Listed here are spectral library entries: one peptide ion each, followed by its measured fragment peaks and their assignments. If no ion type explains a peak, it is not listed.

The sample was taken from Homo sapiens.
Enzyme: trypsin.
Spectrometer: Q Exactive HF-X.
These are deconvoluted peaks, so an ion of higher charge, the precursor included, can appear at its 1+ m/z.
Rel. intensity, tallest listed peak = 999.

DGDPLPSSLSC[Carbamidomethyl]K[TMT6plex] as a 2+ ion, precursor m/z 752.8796
157.097 70 int(PS-CO)
167.081 73 int(PS-H2O)
173.056 46 b2
183.149 329 int(PL-CO)
185.092 151 int(PS)
211.144 112 int(PL)
213.087 59 int(DP)
230.170 362 cleaved tag
254.113 116 int(PSS-H2O)
272.124 87 int(PSS)
288.083 242 b3
367.121 74 b4-H2O
376.276 440 y1
385.135 282 b4
498.219 62 b5
536.307 218 y2
623.339 486 y3
736.423 141 y4
805.445 59 y5-H2O
823.455 197 y5
910.492 250 y6
989.531 50 y7-H2O
1007.540 999 y7
Conf.: 99%

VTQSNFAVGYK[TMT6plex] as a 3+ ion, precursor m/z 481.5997
101.071 95 immonium Q
120.081 522 immonium F
136.076 780 immonium Y
173.128 71 a2
201.123 72 b2
202.082 68 int(SN)
230.114 84 int(TQ)
230.170 462 cleaved tag
311.171 56 b3-H2O
330.140 49 int(QSN)
349.151 119 int(SNF)
376.276 999 y1
512.247 69 b5-H2O
530.257 87 b5
539.339 334 y2
596.361 927 y3
677.325 74 b6
695.429 212 y4
Conf.: 99%